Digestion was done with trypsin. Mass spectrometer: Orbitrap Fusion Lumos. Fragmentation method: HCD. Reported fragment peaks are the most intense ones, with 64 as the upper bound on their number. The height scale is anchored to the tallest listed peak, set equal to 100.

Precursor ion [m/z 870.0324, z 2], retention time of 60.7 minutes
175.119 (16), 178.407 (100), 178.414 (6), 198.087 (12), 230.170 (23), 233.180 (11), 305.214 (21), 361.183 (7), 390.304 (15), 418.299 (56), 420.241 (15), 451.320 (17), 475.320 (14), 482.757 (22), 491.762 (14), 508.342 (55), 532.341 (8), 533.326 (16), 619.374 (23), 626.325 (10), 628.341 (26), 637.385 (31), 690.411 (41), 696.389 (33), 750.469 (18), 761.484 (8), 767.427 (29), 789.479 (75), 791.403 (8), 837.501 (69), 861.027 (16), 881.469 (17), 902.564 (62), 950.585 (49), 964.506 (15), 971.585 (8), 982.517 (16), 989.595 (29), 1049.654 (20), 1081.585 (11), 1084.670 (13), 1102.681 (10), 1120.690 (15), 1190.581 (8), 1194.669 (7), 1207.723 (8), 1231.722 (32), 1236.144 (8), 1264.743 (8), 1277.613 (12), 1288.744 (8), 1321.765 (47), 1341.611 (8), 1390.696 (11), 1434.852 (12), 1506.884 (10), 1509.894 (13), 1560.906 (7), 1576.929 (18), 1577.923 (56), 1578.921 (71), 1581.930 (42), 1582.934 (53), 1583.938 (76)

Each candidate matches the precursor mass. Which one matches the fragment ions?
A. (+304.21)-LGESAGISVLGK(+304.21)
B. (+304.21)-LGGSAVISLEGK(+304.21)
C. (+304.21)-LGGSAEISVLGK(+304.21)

B
b and y ions matched in the spectrum: 8 for A, 22 for B and 14 for C.

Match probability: 99%
Interpreted peaks: b6 = 789.479, y5 = 837.501, b7 = 902.564, b1 = 418.299, y2 = 508.342, y6 = 950.585, y11 = 1321.765, b5 = 690.411, b10 = 1231.722, y3 = 637.385, b8 = 989.595, b4 = 619.374, tag ion = 305.214, y7 = 1049.654, y4 = 750.469, y1 = 451.320, prec-H2O++ = 861.027, y8 = 1120.690, a1 = 390.304, b2 = 475.320, b9-H2O = 1084.670, b9 = 1102.681, a6 = 761.484, b11 = 1288.744, b3 = 532.341, y10 = 1264.743, b8-H2O = 971.585, y9 = 1207.723